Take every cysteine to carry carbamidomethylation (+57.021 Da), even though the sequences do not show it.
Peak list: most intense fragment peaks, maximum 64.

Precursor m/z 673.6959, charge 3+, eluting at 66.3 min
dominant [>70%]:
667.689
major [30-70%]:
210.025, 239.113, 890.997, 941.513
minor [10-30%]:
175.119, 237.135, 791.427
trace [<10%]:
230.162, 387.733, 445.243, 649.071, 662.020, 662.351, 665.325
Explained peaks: 175.119 = y(1) +R; 230.162 = y(3)²⁺ +RK; 387.733 = y(6)²⁺ +LSD; 445.243 = y(7)²⁺ +D; 791.427 = y(13)²⁺; 890.997 = y(15)²⁺ +AQ; 941.513 = y(16)²⁺ +T; 239.113 = b(2) +HT; 667.689 = p-H2O³⁺
Match: HTAQILLTHDDLSDRKR, probability 0.90
Calculated monoisotopic mass: 2018.0657 Da
Precursor error: +0.1 ppm
Matched intensity: 78%
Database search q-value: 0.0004
From protein: Glutamate 5-kinase (proB, Q88Q07)
Taxon: Pseudomonas putida
Order not fixed by the main ion series: A3-Q4, I5-D10, L12-D14, R15-K16

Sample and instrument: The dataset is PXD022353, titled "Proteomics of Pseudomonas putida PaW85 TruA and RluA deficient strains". organism=Pseudomonas putida KT2440. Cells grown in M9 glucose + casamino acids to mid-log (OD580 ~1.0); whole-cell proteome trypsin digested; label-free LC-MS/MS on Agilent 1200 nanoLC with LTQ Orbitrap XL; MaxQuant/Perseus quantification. Conditions of this sample: strain: PaW85 (KT2440 isogenic); material: whole cells; genotype: rluA deletion; medium: M9 glucose + casamino acids; time: mid-log phase. Digestion enzyme: trypsin. Instrument | LTQ Orbitrap XL.